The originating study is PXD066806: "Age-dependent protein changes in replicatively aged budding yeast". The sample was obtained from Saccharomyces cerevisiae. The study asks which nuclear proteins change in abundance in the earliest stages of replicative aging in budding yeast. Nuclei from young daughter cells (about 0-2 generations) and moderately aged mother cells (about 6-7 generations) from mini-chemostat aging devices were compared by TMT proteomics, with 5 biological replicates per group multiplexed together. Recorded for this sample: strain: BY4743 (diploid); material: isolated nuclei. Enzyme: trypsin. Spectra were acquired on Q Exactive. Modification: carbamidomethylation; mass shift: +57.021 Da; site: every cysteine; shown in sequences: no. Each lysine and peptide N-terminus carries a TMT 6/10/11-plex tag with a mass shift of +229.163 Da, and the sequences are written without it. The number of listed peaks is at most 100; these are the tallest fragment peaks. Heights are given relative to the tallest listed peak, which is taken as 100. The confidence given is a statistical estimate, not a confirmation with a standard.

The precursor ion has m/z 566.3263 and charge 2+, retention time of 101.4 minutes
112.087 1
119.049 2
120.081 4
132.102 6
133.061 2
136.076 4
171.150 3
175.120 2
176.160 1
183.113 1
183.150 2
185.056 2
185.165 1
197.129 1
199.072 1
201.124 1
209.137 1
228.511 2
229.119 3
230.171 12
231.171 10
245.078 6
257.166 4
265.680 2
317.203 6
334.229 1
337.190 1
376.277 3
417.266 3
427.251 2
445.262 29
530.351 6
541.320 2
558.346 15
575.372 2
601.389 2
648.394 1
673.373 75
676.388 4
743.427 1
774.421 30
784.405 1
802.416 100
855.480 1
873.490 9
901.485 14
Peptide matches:
* SQIDEVVL (0.99)
Modifications: only the fixed ones
Elemental formula: C47[13C]4H87N10[15N]O17
Calculated monoisotopic mass: 1130.6386 Da
Precursor error: -0.5 ppm
Share of listed intensity explained: 86%
Bond coverage: 7 of 7
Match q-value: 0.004
Measured neutral mass: 1130.638 Da
What each peak is: 132.102 = y1, 201.124 = int(ID-CO), 229.119 = int(ID), 230.171 = cleaved tag, 231.171 = y2, 245.078 = int(DE), 317.203 = b1, 417.266 = a2, 427.251 = b2-H2O, 445.262 = b2, 530.351 = a3, 541.320 = b3-NH3, 558.346 = b3, 673.373 = b4, 774.421 = a5, 784.405 = b5-H2O, 802.416 = b5, 873.490 = a6, 901.485 = b6